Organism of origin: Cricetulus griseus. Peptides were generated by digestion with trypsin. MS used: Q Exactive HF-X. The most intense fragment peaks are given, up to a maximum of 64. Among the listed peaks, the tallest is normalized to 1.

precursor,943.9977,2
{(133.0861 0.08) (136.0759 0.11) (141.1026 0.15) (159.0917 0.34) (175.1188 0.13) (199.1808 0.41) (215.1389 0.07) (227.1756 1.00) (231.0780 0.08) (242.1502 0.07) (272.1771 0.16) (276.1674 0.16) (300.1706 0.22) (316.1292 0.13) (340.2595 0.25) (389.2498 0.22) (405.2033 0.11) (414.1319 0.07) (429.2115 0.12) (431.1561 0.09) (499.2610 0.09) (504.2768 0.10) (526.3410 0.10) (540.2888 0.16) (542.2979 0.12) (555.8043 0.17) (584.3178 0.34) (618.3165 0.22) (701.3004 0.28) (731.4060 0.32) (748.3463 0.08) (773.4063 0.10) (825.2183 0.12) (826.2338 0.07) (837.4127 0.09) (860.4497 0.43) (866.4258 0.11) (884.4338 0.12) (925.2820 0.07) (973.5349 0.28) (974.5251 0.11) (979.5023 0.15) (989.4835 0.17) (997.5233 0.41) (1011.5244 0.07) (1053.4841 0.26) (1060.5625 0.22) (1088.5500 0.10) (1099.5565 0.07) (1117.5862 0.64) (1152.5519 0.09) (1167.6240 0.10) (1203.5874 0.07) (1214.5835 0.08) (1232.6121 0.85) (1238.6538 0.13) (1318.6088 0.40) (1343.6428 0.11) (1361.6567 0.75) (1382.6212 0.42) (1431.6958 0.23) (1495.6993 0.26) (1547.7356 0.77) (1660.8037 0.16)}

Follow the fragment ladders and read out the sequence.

The precursor ion at m/z 943.9977 carries charge 2+, so its neutral mass is 1885.981 Da.

y ladder as read from the C-terminus, with water plus a proton (19.018) as the base:
y1 175.1188: +156.1010 = R
y2 276.1674: +101.0486 = T
y3 389.2498: +113.0824 = L/I
y4 504.2768: +115.0270 = possibly D
y5 618.3165: +114.0397 = N
y6 731.4060: +113.0895 = L/I
y7 860.4497: +129.0437 = E
y8 973.5349: +113.0852 = L/I
y9 1060.5625: +87.0276 = S
y10 1117.5862: +57.0237 = G
y11 1232.6121: +115.0259 = D
y12 1361.6567: +129.0446 = E
y13 1547.7356: +186.0789 = W
y14 1660.8037: +113.0681 = L/I
Taking the last y ion from MH+ leaves 226.18 = possibly L/I + L/I

Reading from the N-terminal end, the b series starts at a proton (1.007):
b2 227.1756: +226.1683 = possibly L/I + L/I
b3 340.2595: +113.0839 = L/I
b4 526.3410: +186.0815 = W

Partial sequence: [226.1683]LWEDGSLELN[115.0270]LTR. Read L as L or I.

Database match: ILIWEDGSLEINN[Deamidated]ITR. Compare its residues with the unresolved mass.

226.1683 = IL (calculated 226.168)
115.0270 = N[Deamidated] (calculated 115.027)
Peptide mass: 1885.979 Da (calculated).

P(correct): 0.98
Explained peaks: 159.0917 immonium W | 175.1188 y1 | 199.1808 a2 | 215.1389 internal-IT | 227.1756 b2 | 272.1771 internal-IW-CO | 276.1674 y2 | 300.1706 internal-IW | 316.1292 internal-WE | 340.2595 b3 | 389.2498 y3 | 429.2115 internal-IWE | 431.1561 internal-WED | 504.2768 y4 | 526.3410 b4 | 542.2979 internal-LIWE | 618.3165 y5 | 731.4060 y6 | 860.4497 y7 | 973.5349 y8 | 1060.5625 y9 | 1117.5862 y10 | 1232.6121 y11 | 1343.6428 y12-H2O | 1361.6567 y12 | 1547.7356 y13 | 1660.8037 y14